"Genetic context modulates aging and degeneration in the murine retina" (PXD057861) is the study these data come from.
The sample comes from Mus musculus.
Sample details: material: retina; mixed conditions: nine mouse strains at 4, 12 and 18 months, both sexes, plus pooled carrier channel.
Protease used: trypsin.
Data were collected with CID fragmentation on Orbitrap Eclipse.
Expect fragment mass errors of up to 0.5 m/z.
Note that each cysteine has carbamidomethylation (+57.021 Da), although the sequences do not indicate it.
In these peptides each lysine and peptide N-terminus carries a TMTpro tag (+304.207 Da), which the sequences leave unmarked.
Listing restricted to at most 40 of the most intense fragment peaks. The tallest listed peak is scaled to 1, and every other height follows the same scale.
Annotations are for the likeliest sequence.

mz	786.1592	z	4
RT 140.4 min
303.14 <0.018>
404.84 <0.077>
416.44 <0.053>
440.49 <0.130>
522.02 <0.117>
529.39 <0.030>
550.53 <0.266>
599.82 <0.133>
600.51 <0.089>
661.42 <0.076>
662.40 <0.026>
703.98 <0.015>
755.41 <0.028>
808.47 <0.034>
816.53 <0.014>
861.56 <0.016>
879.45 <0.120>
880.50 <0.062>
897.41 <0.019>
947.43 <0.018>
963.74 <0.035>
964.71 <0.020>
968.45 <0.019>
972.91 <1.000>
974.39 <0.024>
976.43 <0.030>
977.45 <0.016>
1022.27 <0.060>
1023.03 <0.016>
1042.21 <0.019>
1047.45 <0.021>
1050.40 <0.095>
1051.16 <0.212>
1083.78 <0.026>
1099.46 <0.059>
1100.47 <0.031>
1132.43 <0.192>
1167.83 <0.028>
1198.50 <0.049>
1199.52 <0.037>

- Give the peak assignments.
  {"y3": 416.44, "y4": 529.39, "y5": 600.51, "y8": 976.43, "y9": 1047.45, "y17 2+": 972.91, "y18 2+": 1022.27, "y19 2+": 1050.40, "y20 2+": 1132.43, "y21 2+": 1167.83, "b3": 661.42, "b4": 808.47, "b5": 879.45, "b5 2+": 440.49, "b6 2+": 522.02, "b7": 1099.46, "b7 2+": 550.53, "b8 2+": 599.82, "b17 2+": 1083.78, "y17-H2O 2+": 963.74, "b3 iso1": 662.40, "b5 iso1": 880.50, "y8 iso1": 977.45, "b7 iso1": 1100.47}

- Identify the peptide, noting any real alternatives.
  VEQFAYGVPDLELTDIACSEALLQR
How sure: 0.99

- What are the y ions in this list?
  y3, y4, y5, y8, y9, y17, y18, y19, y20 and y21.